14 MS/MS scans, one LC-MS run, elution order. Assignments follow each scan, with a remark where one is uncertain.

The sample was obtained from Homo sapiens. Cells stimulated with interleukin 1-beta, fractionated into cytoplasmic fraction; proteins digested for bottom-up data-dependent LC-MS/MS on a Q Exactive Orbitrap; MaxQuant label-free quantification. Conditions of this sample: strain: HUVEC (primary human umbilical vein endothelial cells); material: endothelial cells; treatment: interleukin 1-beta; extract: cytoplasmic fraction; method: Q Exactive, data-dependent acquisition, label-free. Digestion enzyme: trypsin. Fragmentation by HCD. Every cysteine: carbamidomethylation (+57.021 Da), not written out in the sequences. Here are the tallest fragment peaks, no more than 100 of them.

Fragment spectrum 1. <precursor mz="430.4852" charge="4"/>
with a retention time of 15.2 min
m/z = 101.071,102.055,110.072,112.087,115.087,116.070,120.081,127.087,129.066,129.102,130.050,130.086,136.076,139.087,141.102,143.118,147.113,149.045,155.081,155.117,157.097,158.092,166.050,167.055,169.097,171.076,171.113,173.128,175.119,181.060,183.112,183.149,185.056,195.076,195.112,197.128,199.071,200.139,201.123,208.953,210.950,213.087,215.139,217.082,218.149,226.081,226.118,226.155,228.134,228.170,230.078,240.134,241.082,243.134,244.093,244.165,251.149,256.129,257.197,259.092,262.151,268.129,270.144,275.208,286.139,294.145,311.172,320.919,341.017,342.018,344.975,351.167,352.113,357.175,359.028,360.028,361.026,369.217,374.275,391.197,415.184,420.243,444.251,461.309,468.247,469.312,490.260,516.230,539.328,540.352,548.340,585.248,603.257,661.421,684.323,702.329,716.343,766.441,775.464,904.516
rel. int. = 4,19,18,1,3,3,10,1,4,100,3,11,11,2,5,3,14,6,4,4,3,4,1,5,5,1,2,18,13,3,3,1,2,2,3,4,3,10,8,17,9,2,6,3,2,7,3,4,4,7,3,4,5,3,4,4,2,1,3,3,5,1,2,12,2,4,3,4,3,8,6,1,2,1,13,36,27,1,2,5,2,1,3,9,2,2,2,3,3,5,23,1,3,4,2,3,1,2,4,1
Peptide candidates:
1. VKEEESLENISSVKK	99%
Matched peaks:
mz,ion
147.11,y1
275.21,y2
374.28,y3
461.31,y4
548.34,y5
661.42,y6
775.46,y7
904.52,y8
228.17,b2
702.33,b6
129.10,y1-H2O
130.09,y1-NH3
257.20,y2-H2O
444.25,y8-NH3++
468.25,b4-H2O
684.32,b6-H2O
102.06,immonium E

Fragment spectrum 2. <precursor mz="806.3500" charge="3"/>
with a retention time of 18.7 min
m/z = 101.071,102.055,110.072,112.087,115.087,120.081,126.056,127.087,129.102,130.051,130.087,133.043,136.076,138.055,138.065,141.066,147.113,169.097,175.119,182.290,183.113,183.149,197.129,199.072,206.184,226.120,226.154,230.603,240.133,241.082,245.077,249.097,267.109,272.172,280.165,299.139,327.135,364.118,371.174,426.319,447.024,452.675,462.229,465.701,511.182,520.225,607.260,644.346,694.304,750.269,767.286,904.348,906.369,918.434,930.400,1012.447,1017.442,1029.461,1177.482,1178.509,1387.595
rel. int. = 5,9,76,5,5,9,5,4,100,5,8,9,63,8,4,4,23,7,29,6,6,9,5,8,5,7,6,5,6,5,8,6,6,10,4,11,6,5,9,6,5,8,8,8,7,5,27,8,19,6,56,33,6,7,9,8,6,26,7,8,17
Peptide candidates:
1. KYQEHEDVPICIHCSAGCGR picked at isotope +1	90%
Matched peaks:
mz,ion
175.12,y1
520.23,y5
607.26,y6
767.29,y7
904.35,y8
452.68,y8++
1017.44,y9
1177.48,y10
1387.60,y12
694.30,y12++
930.40,b7
465.70,b7++
1029.46,b8
750.27,y7-NH3
1012.45,b8-NH3
197.13,internal VP
245.08,internal ED
249.10,internal EH-H2O
267.11,internal EH
371.17,internal PIC
101.07,immonium Q
102.06,immonium E
110.07,immonium H
112.09,immonium R-NH3
133.04,immonium C(cam)
136.08,immonium Y

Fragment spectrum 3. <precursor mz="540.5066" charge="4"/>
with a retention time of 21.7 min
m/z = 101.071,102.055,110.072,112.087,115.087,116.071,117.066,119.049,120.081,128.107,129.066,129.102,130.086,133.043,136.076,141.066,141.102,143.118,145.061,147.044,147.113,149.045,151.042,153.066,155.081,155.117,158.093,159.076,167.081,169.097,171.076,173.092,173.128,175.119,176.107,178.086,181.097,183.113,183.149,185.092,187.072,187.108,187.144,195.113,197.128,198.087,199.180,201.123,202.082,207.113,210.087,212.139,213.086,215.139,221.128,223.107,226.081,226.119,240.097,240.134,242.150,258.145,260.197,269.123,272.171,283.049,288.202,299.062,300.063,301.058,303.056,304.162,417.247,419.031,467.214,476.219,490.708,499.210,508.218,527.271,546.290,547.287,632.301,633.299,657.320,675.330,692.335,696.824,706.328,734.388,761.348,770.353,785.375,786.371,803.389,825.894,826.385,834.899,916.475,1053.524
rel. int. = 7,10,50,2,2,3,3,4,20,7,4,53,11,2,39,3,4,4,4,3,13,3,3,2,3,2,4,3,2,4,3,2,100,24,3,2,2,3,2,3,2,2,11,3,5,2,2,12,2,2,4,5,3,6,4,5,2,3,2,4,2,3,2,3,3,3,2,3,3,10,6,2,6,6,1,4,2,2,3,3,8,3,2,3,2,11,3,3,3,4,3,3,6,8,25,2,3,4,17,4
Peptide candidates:
1. SLGSM(ox)KEENNHLQEELER	99%
Matched peaks:
mz,ion
175.12,y1
304.16,y2
417.25,y3
546.29,y4
675.33,y5
803.39,y6
916.48,y7
1053.52,y8
527.27,y8++
770.35,y12++
476.22,y15++++
201.12,b2
258.15,b3
158.09,y1-NH3
657.32,y5-H2O
785.38,y6-H2O
786.37,y6-NH3
632.30,y10-H2O++
696.82,y11-H2O++
761.35,y12-H2O++
825.89,y13-NH3++
183.11,b2-H2O
240.13,b3-H2O
173.13,a2
117.07,internal GS-CO
145.06,internal GS
242.15,internal LQ
101.07,immonium Q
102.06,immonium E
110.07,immonium H
112.09,immonium R-NH3

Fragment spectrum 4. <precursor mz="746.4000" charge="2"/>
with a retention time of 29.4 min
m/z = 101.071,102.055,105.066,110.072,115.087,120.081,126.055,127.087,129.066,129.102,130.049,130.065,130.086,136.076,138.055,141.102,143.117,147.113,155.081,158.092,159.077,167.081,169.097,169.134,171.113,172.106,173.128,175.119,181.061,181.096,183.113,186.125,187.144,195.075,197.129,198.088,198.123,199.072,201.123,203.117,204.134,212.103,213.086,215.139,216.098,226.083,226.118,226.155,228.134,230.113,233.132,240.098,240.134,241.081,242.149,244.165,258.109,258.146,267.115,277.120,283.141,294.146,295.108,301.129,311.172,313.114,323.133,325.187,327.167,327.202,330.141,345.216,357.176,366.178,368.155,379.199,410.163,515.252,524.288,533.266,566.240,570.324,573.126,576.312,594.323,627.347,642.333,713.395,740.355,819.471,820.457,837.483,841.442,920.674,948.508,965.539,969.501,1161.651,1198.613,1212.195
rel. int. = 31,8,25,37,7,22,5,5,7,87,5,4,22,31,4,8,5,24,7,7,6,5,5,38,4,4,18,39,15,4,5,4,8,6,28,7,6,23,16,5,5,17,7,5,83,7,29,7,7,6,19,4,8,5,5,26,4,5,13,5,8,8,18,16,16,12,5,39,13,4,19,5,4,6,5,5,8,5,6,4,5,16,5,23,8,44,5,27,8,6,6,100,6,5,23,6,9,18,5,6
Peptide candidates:
1. SQNPVQPIGPQTPK picked at isotope +1	90%
Matched peaks:
mz,ion
147.11,y1
244.17,y2
345.22,y3
570.32,y5
627.35,y6
837.48,y8
965.54,y9
1161.65,y11
216.10,b2
330.14,b3
129.10,y1-H2O
130.09,y1-NH3
226.16,y2-H2O
327.20,y3-H2O
819.47,y8-H2O
820.46,y8-NH3
948.51,y9-NH3
198.09,b2-H2O
199.07,b2-NH3
313.11,b3-NH3
410.16,b4-NH3
283.14,internal GPQ
311.17,internal NPV
325.19,internal PVQ
327.17,internal PQT
594.32,internal PIGPQT
101.07,immonium Q

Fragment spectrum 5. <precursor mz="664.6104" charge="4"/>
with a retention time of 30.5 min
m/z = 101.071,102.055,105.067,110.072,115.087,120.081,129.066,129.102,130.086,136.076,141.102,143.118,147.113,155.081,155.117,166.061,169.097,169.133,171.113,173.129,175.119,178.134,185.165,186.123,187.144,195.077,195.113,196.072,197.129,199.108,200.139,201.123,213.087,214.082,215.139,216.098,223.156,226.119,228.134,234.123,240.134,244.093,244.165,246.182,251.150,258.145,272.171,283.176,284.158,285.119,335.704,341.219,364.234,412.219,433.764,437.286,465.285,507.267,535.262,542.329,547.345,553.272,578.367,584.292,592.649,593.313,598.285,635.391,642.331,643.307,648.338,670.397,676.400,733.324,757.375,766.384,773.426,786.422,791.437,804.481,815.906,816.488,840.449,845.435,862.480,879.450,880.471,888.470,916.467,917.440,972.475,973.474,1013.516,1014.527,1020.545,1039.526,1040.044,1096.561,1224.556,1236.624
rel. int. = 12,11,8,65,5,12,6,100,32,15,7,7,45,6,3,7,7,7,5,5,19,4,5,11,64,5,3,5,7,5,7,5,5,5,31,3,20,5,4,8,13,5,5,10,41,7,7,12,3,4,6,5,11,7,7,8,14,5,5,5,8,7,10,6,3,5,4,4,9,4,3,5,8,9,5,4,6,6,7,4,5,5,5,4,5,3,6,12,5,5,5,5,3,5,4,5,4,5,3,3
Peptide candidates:
1. TLLHLGSSAPGKEKSETDKETSLVK	99%
Matched peaks:
mz,ion
147.11,y1
246.18,y2
547.35,y5
676.40,y6
804.48,y7
1020.55,y9
1236.62,y11
888.47,y16++
592.65,y16+++
1039.53,y20++
215.14,b2
465.29,b4
578.37,b5
635.39,b6
880.47,b9
766.38,b22+++
129.10,y1-H2O
130.09,y1-NH3
879.45,y16-H2O++
197.13,b2-H2O
791.44,b8-H2O
862.48,b9-H2O
1096.56,b21-H2O++
187.14,a2
437.29,a4
226.12,internal APG
240.13,internal LGS-H2O
258.15,internal LGS
283.18,internal PGK
364.23,internal LLH
412.22,internal PGKE
102.06,immonium E
110.07,immonium H

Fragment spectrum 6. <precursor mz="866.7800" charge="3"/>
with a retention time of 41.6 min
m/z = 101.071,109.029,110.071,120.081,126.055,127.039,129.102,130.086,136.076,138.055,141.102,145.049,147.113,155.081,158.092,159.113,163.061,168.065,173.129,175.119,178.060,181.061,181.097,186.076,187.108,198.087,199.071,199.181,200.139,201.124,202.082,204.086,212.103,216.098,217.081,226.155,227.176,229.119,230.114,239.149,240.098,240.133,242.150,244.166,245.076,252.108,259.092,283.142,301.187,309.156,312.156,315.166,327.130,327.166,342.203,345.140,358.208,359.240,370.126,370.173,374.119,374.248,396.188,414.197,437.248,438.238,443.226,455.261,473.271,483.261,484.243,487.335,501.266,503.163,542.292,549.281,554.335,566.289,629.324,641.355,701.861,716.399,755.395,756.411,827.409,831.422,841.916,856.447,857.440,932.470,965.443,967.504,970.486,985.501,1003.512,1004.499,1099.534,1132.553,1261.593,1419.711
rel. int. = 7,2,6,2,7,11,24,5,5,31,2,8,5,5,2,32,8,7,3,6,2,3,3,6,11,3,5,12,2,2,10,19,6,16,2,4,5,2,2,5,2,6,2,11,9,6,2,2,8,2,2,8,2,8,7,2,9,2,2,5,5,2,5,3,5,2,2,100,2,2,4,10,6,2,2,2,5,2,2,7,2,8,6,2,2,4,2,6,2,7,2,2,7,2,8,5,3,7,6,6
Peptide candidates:
1. SVSNLQKPTQSISQENTNSVPGGPK picked at isotope +1	90%
Matched peaks:
mz,ion
147.11,y1
244.17,y2
301.19,y3
358.21,y4
455.26,y5
554.34,y6
641.36,y7
755.40,y8
856.45,y9
970.49,y10
1099.53,y11
187.11,b2
501.27,b5
629.32,b6
542.29,b10++
129.10,y1-H2O
130.09,y1-NH3
226.16,y2-H2O
438.24,y5-NH3
370.17,b4-H2O
483.26,b5-H2O
484.24,b5-NH3
159.11,a2
473.27,a5
212.10,internal PGG
309.16,internal PGGP
315.17,internal SNL
327.13,internal SQE-H2O
327.17,internal PTQ
345.14,internal SQE
414.20,internal PTQS
443.23,internal SNLQ
101.07,immonium Q

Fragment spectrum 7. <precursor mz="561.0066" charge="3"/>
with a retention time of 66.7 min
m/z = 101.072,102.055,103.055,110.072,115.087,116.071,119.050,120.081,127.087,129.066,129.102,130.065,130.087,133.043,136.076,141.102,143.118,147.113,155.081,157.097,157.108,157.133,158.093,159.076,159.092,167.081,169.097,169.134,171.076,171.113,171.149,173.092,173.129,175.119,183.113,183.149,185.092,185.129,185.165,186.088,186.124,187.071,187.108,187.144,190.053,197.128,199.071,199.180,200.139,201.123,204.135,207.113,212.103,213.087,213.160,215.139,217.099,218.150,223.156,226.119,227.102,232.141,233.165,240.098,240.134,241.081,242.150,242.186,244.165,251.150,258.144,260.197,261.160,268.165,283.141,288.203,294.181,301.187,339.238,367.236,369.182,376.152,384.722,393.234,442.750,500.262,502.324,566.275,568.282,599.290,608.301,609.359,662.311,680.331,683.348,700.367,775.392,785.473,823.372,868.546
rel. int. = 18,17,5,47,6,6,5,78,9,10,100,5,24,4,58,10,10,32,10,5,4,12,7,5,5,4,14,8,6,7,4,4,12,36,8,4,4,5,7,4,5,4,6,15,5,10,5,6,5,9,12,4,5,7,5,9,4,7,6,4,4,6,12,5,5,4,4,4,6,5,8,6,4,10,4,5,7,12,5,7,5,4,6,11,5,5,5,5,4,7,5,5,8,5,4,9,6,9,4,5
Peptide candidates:
1. RTKAENIPAVVIEIK	90%
Matched peaks:
mz,ion
147.11,y1
260.20,y2
502.32,y4
868.55,y8
700.37,b6
129.10,y1-H2O
130.09,y1-NH3
242.19,y2-H2O
683.35,b6-NH3
102.06,immonium E

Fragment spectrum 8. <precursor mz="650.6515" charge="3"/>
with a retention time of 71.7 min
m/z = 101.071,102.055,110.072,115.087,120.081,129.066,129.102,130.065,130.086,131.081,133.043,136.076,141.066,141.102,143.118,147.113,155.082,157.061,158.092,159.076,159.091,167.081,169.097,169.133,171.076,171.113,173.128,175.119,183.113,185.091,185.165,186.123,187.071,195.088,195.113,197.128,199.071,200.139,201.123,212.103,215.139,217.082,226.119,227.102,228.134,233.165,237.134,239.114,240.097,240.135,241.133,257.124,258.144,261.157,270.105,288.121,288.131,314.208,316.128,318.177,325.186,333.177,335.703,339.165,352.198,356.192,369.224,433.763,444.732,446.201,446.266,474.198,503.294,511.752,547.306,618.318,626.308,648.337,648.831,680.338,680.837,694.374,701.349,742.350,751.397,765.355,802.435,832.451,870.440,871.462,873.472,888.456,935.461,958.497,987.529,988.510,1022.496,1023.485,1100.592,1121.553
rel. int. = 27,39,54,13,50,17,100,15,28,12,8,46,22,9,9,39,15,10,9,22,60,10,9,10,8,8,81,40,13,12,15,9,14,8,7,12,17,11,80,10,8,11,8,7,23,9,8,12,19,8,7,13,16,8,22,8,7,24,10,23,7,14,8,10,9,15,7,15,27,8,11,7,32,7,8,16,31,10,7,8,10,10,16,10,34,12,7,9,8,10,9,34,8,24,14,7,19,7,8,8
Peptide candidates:
1. ASEWVQQVSGLM(ox)DGKGGGK	99%
Matched peaks:
mz,ion
147.11,y1
261.16,y3
131.08,y3++
318.18,y4
503.29,y6
618.32,y7
765.36,y8
935.46,y10
1022.50,y11
511.75,y11++
1121.55,y12
159.08,b2
288.12,b3
474.20,b4
129.10,y1-H2O
130.09,y1-NH3
186.12,y2-H2O
871.46,y10-CH4SO
958.50,y11-CH4SO
680.34,y14-H2O++
141.07,b2-H2O
270.11,b3-H2O
446.20,a4
240.14,internal SGL-H2O
258.14,internal SGL
356.19,internal VQQ
101.07,immonium Q
102.06,immonium E
159.09,immonium W
680.84,y14-H2O++ 13C

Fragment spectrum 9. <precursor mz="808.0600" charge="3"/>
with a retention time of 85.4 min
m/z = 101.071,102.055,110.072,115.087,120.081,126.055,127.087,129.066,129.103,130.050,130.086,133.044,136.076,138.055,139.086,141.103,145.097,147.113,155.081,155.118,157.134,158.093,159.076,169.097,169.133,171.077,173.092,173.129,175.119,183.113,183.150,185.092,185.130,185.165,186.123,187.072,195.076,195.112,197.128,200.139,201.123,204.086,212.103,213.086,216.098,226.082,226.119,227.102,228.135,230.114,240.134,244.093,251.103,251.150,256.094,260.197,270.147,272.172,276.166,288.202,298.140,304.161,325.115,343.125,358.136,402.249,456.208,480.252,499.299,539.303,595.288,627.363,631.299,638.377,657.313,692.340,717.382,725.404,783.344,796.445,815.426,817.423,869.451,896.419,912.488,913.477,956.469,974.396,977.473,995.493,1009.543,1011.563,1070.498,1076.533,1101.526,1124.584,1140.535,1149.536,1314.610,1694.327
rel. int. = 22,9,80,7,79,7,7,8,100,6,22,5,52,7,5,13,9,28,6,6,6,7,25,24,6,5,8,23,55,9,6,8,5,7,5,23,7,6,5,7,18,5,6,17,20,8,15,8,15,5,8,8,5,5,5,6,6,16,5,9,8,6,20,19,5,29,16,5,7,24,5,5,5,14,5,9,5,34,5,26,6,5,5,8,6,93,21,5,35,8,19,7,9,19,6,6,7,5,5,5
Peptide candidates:
1. FGPDTQHLVLNENCASVHNLR picked at isotope +1	50%
2. FGPDTQHLVLN(deam)ENCASVHNLR	35%
3. FGPDTQHLVLNEN(deam)CASVHNLR	5%
Matched peaks for the leading candidate:
mz,ion
175.12,y1
288.20,y2
402.25,y3
539.30,y4
638.38,y5
725.40,y6
796.45,y7
956.47,y8
1070.50,y9
657.31,y11++
783.34,b7
896.42,b8
995.49,b9
158.09,y1-NH3
977.47,b9-H2O
358.14,internal NEN
692.34,internal PDTQHL
101.07,immonium Q
102.06,immonium E
110.07,immonium H
120.08,immonium F
133.04,immonium C(cam)

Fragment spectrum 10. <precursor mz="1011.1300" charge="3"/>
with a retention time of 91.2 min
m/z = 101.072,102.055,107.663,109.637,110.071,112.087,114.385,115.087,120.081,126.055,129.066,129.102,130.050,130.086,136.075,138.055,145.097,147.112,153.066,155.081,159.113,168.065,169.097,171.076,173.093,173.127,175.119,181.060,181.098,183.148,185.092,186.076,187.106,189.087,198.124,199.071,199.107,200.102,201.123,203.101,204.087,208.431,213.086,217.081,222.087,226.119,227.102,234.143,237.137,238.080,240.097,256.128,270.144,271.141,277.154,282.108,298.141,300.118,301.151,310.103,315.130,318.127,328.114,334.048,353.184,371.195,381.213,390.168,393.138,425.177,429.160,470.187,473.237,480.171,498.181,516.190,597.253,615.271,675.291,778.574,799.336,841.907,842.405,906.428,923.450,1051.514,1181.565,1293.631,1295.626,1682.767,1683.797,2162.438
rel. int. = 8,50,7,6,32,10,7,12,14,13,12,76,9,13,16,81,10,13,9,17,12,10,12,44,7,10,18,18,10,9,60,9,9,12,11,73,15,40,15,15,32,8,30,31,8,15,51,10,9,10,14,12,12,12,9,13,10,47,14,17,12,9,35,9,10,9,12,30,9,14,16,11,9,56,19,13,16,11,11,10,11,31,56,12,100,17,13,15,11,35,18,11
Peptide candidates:
1. ESETSVTTAQAAGDPEYLEQPSRSDFSK picked at isotope +1	65%
2. ESETSVTTAQ(deam)AAGDPEYLEQPSRSDFSK	20%
Matched peaks for the leading candidate:
mz,ion
147.11,y1
234.14,y2
381.21,y3
923.45,y8
1051.51,y9
1293.63,y11
841.91,y14++
217.08,b2
129.10,y1-H2O
130.09,y1-NH3
906.43,y8-NH3
199.07,b2-H2O
328.11,b3-H2O
429.16,b4-H2O
516.19,b5-H2O
615.27,b6-H2O
102.06,a1
189.09,a2
318.13,a3
200.10,internal AAG
271.14,internal AQA
301.15,internal TAQ
315.13,internal AAGD
390.17,internal PEY
101.07,immonium Q
112.09,immonium R-NH3
120.08,immonium F
136.08,immonium Y
842.41,y14++ 13C

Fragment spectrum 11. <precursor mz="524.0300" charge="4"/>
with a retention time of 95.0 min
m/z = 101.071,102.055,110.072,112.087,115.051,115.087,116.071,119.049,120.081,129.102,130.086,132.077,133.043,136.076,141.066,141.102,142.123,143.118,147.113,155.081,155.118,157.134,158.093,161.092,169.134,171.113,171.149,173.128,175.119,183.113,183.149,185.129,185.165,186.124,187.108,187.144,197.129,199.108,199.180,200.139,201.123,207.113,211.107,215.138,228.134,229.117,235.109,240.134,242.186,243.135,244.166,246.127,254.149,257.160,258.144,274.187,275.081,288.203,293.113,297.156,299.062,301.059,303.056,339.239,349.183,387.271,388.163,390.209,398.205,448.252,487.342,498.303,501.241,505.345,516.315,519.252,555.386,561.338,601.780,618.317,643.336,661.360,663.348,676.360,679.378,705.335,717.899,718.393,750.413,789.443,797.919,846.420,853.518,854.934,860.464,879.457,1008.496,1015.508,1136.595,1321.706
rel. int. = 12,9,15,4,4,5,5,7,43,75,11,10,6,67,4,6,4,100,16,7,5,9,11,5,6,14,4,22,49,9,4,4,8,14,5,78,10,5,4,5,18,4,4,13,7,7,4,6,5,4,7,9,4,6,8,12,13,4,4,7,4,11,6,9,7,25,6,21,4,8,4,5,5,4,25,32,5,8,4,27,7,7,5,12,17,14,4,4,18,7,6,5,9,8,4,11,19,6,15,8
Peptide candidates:
1. GLTLNCLGKKEEAYELVR	99%
Matched peaks:
mz,ion
175.12,y1
274.19,y2
387.27,y3
516.32,y4
679.38,y5
750.41,y6
879.46,y7
1008.50,y8
1136.60,y9
1321.71,y11
661.36,y11++
717.90,y12++
797.92,y13++
854.93,y14++
171.11,b2
158.09,y1-NH3
257.16,y2-NH3
498.30,y4-H2O
846.42,y14-NH3++
254.15,b3-H2O
663.35,b12-H2O++
143.12,a2
244.17,a3
388.16,internal LNC
102.06,immonium E
112.09,immonium R-NH3
133.04,immonium C(cam)
136.08,immonium Y

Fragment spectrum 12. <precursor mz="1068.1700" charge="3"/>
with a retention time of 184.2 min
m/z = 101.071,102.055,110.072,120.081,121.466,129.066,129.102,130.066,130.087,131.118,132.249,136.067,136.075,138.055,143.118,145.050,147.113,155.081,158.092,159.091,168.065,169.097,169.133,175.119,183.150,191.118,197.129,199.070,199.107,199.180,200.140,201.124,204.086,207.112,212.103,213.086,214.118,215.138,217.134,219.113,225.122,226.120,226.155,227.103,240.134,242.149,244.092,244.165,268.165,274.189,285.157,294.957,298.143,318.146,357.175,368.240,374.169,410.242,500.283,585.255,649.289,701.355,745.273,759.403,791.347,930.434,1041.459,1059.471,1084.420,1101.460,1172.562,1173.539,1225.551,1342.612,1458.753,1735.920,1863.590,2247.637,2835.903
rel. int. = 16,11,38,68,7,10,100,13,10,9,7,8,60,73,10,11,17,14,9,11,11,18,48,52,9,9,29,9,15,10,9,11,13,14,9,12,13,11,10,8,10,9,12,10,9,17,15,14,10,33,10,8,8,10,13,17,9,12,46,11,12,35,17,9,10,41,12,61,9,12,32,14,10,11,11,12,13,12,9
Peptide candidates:
1. LQDPKDDECPVVN(deam)AYATLIENDSNPEVR	50%
2. LQDPKDDECPVVNAYATLIENDSNPEVR picked at isotope +1	40%
Matched peaks for the leading candidate:
mz,ion
175.12,y1
274.19,y2
500.28,y4
701.36,y6
930.43,y8
1059.47,y9
1172.56,y10
242.15,b2
357.18,b3
1101.46,b9
649.29,b11++
158.09,y1-NH3
1041.46,y9-H2O
225.12,b2-NH3
1084.42,b9-NH3
585.26,internal PKDDE
101.07,immonium Q
102.06,immonium E
136.08,immonium Y

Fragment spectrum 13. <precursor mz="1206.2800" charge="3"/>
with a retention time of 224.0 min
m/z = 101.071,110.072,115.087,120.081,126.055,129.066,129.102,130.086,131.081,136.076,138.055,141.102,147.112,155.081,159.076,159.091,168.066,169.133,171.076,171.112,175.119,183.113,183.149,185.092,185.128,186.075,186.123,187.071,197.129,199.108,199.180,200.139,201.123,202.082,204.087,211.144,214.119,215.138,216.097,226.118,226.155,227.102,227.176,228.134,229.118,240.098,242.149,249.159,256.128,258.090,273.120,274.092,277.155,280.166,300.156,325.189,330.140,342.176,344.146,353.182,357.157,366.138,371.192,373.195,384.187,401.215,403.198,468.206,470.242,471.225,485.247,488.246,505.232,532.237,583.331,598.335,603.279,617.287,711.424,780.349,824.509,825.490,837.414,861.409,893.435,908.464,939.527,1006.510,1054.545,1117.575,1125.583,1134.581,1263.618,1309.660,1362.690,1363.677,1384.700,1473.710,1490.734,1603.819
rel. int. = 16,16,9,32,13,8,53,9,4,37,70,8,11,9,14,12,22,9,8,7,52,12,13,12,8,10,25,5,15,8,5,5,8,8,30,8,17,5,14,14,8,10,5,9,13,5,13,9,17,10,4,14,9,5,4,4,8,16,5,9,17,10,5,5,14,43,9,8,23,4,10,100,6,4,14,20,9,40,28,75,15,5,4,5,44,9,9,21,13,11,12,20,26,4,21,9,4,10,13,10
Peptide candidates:
1. KPCVLILDDATSALDANSQLQVEQLLYESPER picked at isotope +1	90%
Matched peaks:
mz,ion
175.12,y1
401.22,y3
488.25,y4
617.29,y5
780.35,y6
893.44,y7
1006.51,y8
1134.58,y9
1263.62,y10
1362.69,y11
1490.73,y12
1603.82,y13
226.16,b2
485.25,b4
598.34,b5
711.42,b6
824.51,b7
939.53,b8
1054.55,b9
1125.58,b10
1384.70,b13
384.19,y3-NH3
470.24,y4-H2O
471.23,y4-NH3
1473.71,y12-NH3
131.08,internal SA-CO
159.08,internal SA
185.09,internal SP
185.13,internal AL
187.07,internal DA
199.11,internal PE-CO
199.18,internal LI-CO
200.14,internal QV-CO
201.12,internal LD-CO
202.08,internal NS
216.10,internal SQ
227.10,internal PE
227.18,internal LI
228.13,internal QV
229.12,internal LD
242.15,internal QL
249.16,internal LY-CO
258.09,internal PC
273.12,internal ANS
277.16,internal LY
300.16,internal ALD
330.14,internal NSQ
344.15,internal LDD
353.18,internal EQL-H2O
357.16,internal PCV
371.19,internal EQL
101.07,immonium Q
136.08,immonium Y

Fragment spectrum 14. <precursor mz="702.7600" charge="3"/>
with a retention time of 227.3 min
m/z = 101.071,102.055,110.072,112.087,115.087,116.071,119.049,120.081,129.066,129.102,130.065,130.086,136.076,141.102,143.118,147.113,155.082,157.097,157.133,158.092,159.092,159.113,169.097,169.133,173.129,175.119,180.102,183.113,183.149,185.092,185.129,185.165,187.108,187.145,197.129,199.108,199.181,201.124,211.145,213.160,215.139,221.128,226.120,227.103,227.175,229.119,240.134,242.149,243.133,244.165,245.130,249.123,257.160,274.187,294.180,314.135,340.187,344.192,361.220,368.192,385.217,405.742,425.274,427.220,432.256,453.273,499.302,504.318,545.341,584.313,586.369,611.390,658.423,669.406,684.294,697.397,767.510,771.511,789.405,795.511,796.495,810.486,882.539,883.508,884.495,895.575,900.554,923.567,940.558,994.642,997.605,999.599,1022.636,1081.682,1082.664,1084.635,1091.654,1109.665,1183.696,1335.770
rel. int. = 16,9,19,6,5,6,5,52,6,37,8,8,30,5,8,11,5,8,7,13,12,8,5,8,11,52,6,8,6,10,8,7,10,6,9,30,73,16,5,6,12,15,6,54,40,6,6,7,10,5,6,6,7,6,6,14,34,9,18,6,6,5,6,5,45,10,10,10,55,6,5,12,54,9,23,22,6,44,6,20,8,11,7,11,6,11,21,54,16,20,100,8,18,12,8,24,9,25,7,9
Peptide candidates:
1. LLLDRLAQVSPELLLASVR	99%
Matched peaks:
mz,ion
175.12,y1
274.19,y2
361.22,y3
432.26,y4
545.34,y5
658.42,y6
771.51,y7
900.55,y8
997.61,y9
499.30,y9++
1084.64,y10
1183.70,y11
940.56,y17++
227.18,b2
611.39,b5
795.51,b7
923.57,b8
1022.64,b9
1109.67,b10
1335.77,b12
158.09,y1-NH3
257.16,y2-NH3
344.19,y3-NH3
882.54,y8-H2O
1091.65,b10-H2O
199.18,a2
767.51,a7
895.58,a8
994.64,a9
157.10,internal SP-CO
157.13,internal LA-CO
159.11,internal VS-CO
169.10,internal VS-H2O
185.09,internal SP
185.13,internal LA
187.11,internal VS
199.11,internal PE-CO
201.12,internal LD-CO
215.14,internal EL-CO
227.10,internal PE
229.12,internal LD
243.13,internal EL
314.14,internal SPE
340.19,internal PEL
385.22,internal LDR
427.22,internal SPEL
453.27,internal PELL
101.07,immonium Q
102.06,immonium E
112.09,immonium R-NH3